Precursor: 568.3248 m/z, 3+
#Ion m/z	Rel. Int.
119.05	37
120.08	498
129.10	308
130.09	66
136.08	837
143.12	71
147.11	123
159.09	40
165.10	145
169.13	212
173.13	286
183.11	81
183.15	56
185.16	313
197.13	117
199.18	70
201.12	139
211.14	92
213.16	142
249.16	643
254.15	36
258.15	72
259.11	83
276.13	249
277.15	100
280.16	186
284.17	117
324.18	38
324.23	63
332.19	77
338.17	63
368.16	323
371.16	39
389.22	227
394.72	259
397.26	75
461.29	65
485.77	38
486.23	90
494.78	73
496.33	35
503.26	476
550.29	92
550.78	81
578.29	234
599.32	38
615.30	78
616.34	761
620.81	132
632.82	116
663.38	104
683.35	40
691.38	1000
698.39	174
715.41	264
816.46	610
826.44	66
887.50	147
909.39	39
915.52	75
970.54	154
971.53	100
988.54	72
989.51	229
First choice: TEHPLLPVTVINGGQK
Match probability: 90%
PTMs: none; Theoretical neutral mass: 1701.9414 Da; Error: +6.6 ppm; Matched intensity: 63%; Precursor neutral mass: 1701.953 Da
Peak identities:
- 147.11: y1 +K
- 332.19: y3 +GQ
- 389.22: y4 +G
- 503.26: y5 +N
- 616.34: y6 +I
- 715.41: y7 +V
- 816.46: y8 +T
- 915.52: y9 +V
- 368.16: b3 +TEH
- 578.29: b5 +PL
- 691.38: b6 +L
- 394.72: b7(2+) +P
- 887.50: b8 +V
- 988.54: b9 +T
- 494.78: b9(2+)
- 129.10: y1-H2O
- 130.09: y1-NH3
- 258.15: y2-NH3
- 486.23: y5-NH3
- 599.32: y6-NH3
- 698.39: y7-NH3
- 970.54: b9-H2O
- 485.77: b9-H2O(2+)
- 663.38: a6
- 169.13: internal PV-CO
- 173.13: internal VT-CO
- 183.11: internal VT-H2O
- 183.15: internal PL-CO
- 185.16: internal VI-CO
- 197.13: internal PV
- 201.12: internal VT
- 211.14: internal PL
- 213.16: internal VI
- 324.23: internal PLL
- 461.29: internal HPLL

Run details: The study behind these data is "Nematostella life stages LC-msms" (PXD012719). Material from Nematostella vectensis was analysed. Proteolysis: trypsin. For these measurements the instrument was Q Exactive and fragmentation was done by HCD.